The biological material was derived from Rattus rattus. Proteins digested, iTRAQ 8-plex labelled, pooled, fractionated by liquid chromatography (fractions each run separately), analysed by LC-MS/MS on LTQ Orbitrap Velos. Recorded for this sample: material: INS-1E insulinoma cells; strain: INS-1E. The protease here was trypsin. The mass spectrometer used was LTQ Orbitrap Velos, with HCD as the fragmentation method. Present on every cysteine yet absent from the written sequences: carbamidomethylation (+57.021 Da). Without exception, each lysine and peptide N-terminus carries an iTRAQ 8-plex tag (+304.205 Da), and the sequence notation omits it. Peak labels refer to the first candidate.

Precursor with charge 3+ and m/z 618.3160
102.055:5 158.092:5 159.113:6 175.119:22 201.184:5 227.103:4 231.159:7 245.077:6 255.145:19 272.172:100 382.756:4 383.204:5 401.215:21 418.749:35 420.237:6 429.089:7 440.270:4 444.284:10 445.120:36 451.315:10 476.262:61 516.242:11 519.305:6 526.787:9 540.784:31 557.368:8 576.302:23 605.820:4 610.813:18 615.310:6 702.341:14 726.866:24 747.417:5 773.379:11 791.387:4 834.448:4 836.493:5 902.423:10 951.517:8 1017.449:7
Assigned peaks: 102.055 -> imm(E); 158.092 -> y1-NH3; 175.119 -> y1; 227.103 -> int. EP; 231.159 -> b1(2+); 245.077 -> int. DE; 255.145 -> y2-NH3; 272.172 -> y2; 383.204 -> y3-H2O; 401.215 -> y3; 418.749 -> b4(2+); 476.262 -> b5(2+); 516.242 -> y4; 540.784 -> b6(2+); 557.368 -> b2-NH3; 576.302 -> b7(2+); 610.813 -> b8-H2O(2+); 615.310 -> y5; 702.341 -> y6; 726.866 -> b10(2+); 773.379 -> y7; 791.387 -> b11(2+); 836.493 -> b4; 902.423 -> y8; 951.517 -> b5; 1017.449 -> y9
Best candidate: RLFDDEASVDEPR (confidence 99%)
PTMs: only the fixed ones
Chemical formula: C72[13C]7H125N22[15N]O28
Precursor error: -0.4 ppm
Intensity explained: 80%
Neutral mass: 1851.926 Da
Residues whose order the peaks leave open: L2-D4